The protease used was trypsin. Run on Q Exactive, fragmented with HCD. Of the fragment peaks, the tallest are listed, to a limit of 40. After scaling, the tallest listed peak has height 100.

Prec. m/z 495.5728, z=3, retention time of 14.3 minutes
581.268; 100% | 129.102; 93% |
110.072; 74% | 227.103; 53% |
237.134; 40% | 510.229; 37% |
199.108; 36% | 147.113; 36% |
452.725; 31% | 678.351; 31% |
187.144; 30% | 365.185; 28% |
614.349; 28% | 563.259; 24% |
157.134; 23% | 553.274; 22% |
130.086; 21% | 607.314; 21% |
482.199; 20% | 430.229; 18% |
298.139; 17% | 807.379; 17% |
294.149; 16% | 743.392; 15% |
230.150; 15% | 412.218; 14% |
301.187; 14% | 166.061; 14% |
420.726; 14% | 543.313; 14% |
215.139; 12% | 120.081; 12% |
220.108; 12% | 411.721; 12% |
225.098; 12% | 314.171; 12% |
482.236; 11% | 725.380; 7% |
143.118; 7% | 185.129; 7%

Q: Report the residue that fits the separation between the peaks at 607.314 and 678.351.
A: Between the peaks lies a gap of 71.037, matching alanine (A), for which the residue mass is 71.037.

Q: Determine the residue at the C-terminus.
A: K (lysine).

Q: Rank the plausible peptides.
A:
- VHSDAAPEAIEAM[Oxidation]K (99%)

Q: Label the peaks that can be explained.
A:
y1 147.11
y2 294.15
y3 365.19
y5 607.31
y6 678.35
y8²⁺ 452.73
b2 237.13
b5 510.23
b6 581.27
y1-H2O 129.10
y1-NH3 130.09
y2-CH4SO 230.15
y3-CH4SO 301.19
y4-CH4SO 430.23
y5-CH4SO 543.31
y6-CH4SO 614.35
y7-CH4SO 743.39
y8-CH4SO²⁺ 420.73
b6-H2O 563.26
a5 482.24
a6 553.27
int(AI-CO) 157.13
int(AI) 185.13
int(PE-CO) 199.11
int(HS) 225.10
int(PE) 227.10
int(APE) 298.14
int(EAI) 314.17
imm H 110.07

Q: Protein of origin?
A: TIGR02647 family protein (VSAL_I1005, B6EIP6), residues 28 to 41.

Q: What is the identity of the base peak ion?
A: m/z 581.268 represents b6, namely the first 6 residues (VHSDAA), charge 1+.

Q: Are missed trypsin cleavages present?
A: No missed sites.